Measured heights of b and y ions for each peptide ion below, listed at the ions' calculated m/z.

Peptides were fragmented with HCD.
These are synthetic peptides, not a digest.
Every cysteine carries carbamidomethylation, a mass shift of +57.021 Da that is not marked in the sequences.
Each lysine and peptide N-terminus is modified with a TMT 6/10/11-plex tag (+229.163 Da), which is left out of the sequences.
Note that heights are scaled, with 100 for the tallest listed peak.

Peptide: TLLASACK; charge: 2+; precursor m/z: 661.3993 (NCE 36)
(331.218, 88) b1
(376.276, 36) y1
(444.302, 100) b2
(536.306, 48) y2
(557.386, 97) b3
(607.344, 39) y3
(628.423, 61) b4
(694.376, 83) y4
(715.455, 35) b5
(765.413, 97) y5
(786.492, 19) b6
(878.497, 54) y6
(946.523, 12) b7
(991.581, 42) y7

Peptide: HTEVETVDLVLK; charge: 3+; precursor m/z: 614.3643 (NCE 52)
(184.118, 12) b1^2+
(234.642, 15) b2^2+
(299.163, 47) b3^2+
(348.698, 15) b4^2+
(367.229, 77) b1
(376.276, 81) y1
(413.219, 6) b5^2+
(463.743, 1) b6^2+
(468.277, 34) b2
(489.360, 70) y2
(588.428, 15) y3
(597.319, 100) b3
(696.388, 22) b4
(701.512, 2) y4
(816.539, 1) y5
(825.430, 15) b5
(926.478, 3) b6
(1140.573, 2) b8

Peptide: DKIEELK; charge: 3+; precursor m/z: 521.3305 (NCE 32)
(345.197, 48) b1
(351.731, 36) b2^2+
(376.276, 100) y1
(408.273, 56) b3^2+
(472.794, 100) b4^2+
(489.360, 53) y2
(537.316, 87) b5^2+
(593.858, 35) b6^2+
(609.397, 96) y6^2+
(618.402, 49) y3
(747.445, 35) y4
(860.529, 14) y5

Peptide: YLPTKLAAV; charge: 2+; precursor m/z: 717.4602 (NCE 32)
(189.123, 2) y2
(393.234, 69) b1
(464.805, 3) y7^2+
(506.318, 80) b2
(521.347, 3) y8^2+
(531.342, 28) b5^2+
(587.884, 54) b6^2+
(603.370, 1) b3
(623.402, 100) b7^2+
(658.921, 82) b8^2+
(704.418, 3) b4
(730.502, 5) y5
(831.550, 3) y6
(928.603, 69) y7
(1041.687, 22) y8

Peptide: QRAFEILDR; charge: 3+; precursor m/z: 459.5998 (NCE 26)
(120.081, 6) immonium F
(175.119, 45) y1
(257.669, 7) b2^2+
(290.146, 2) y2
(293.187, 2) b3^2+
(366.721, 2) b4^2+
(403.230, 8) y3
(431.243, 15) b5^2+
(487.785, 11) b6^2+
(516.314, 13) y4
(544.327, 12) b7^2+
(601.840, 100) b8^2+
(645.357, 6) y5
(792.425, 2) y6
(863.462, 2) y7

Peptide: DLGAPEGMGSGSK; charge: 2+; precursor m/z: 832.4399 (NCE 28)
(345.197, 45) b1
(376.276, 14) y1
(458.281, 26) b2
(463.308, 6) y2
(515.303, 33) b3
(520.329, 10) y3
(539.774, 12) y9^2+
(575.292, 2) y10^2+
(586.340, 100) b4
(607.361, 7) y4
(660.345, 2) y12^2+
(664.383, 21) y5
(683.393, 3) b5
(795.423, 7) y6
(812.435, 25) b6
(852.445, 32) y7
(869.457, 6) b7
(981.487, 3) y8
(1000.497, 7) b8
(1057.519, 2) b9
(1078.540, 67) y9
(1144.551, 4) b10
(1149.577, 6) y10
(1201.572, 1) b11
(1206.599, 14) y11
(1288.604, 2) b12
(1319.683, 10) y12

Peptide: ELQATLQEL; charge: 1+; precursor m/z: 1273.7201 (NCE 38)
(132.102, 2) y1
(359.213, 86) b1
(472.297, 64) b2
(600.355, 100) b3
(671.393, 58) b4
(772.440, 50) b5
(885.524, 14) b6
(1013.583, 9) b7
(1142.625, 3) b8

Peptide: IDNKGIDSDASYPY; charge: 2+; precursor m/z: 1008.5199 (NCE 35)
(182.081, 2) y1
(279.134, 81) y2
(343.254, 8) b1
(442.197, 5) y3
(458.281, 31) b2
(572.324, 3) b3
(607.861, 66) b7^2+
(651.377, 4) b8^2+
(708.890, 100) b9^2+
(744.409, 34) b10^2+
(787.925, 43) b11^2+
(869.457, 8) b12^2+
(929.582, 4) b4
(986.604, 4) b5
(1099.688, 1) b6
(1214.714, 4) b7
(1416.773, 2) b9

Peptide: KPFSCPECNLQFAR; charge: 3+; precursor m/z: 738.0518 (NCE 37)
(175.119, 54) y1
(246.156, 10) y2
(294.218, 50) b1^2+
(342.744, 6) b2^2+
(393.224, 19) y3
(416.278, 31) b3^2+
(459.794, 39) b4^2+
(521.283, 17) y4
(539.810, 80) b5^2+
(567.772, 13) y9^2+
(587.428, 70) b1
(588.336, 5) b6^2+
(634.367, 19) y5
(647.787, 2) y10^2+
(652.857, 49) b7^2+
(732.873, 27) b8^2+
(748.410, 24) y6
(789.894, 62) b9^2+
(813.364, 5) y13^2+
(831.549, 7) b3
(846.436, 19) b10^2+
(908.441, 53) y7
(910.465, 13) b11^2+
(918.581, 11) b4
(984.000, 3) b12^2+
(1037.483, 26) y8
(1078.612, 10) b5
(1134.536, 100) y9
(1294.567, 19) y10
(1304.707, 2) b7
(1381.599, 20) y11
(1528.667, 7) y12
(1578.781, 1) b9
(1625.720, 58) y13

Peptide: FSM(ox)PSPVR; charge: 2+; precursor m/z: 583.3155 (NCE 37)
(175.119, 100) y1
(274.187, 2) y2
(371.240, 18) y3
(377.239, 32) b1
(458.272, 2) y4
(464.271, 31) b2
(555.325, 32) y5
(611.306, 25) b3
(702.360, 2) y6
(708.359, 4) b4
(789.392, 5) y7
(795.391, 13) b5
(991.512, 4) b7